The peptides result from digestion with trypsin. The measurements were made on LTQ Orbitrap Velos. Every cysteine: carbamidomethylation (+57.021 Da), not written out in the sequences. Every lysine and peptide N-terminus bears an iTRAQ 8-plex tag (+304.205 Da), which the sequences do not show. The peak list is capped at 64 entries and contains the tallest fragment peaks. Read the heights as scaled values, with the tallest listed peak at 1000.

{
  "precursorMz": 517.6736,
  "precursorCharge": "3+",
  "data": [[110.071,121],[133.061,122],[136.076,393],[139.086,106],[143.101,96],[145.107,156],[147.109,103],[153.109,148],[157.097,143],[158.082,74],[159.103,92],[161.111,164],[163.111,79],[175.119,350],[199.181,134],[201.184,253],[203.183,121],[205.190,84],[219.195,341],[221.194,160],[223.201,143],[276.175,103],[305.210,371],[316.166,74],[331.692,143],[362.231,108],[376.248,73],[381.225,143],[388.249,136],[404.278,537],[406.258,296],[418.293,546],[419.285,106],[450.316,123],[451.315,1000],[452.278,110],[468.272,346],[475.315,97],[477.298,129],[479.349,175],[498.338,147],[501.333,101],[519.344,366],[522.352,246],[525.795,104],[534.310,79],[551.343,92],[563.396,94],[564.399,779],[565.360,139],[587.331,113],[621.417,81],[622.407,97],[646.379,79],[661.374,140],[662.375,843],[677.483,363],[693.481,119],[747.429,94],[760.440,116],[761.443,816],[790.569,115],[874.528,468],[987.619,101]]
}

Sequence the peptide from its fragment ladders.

Precursor m/z = 517.6736, charge = 3+, neutral mass = 1549.999 Da.

We read the y series from the C-terminus, starting from water plus a proton (19.018):
y1 451.315: +432.297 = K(+304.21)
y2 564.399: +113.084 = L/I
y3 677.483: +113.084 = L/I
y4 790.569: +113.086 = L/I
Taking the last y ion from MH+ leaves 760.44 = a gap of unknown composition

The b series goes from the N-terminus, and its starting value is a proton (1.007):
b1 406.258: +405.251 = T with the terminal +304.21
b2 477.298: +71.040 = A
b3 534.310: +57.012 = G
b4 662.375: +128.065 = Q
b5 761.443: +99.068 = V
b6 874.528: +113.085 = L/I
b7 987.619: +113.091 = L/I
From the end of the b ladder to the whole peptide (MH+, less water): 545.38 = possibly K(+304.21) + L/I

The matched peptide reads TAGQVLILK and has a calculated mass of 1550.002 Da. These steps cannot tell L from I.

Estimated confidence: 0.99
Identified fragments:
451.315: y1
564.399: y2
677.483: y3
790.569: y4
406.258: b1
477.298: b2
534.310: b3
662.375: b4
761.443: b5
874.528: b6
987.619: b7
305.210: intact tag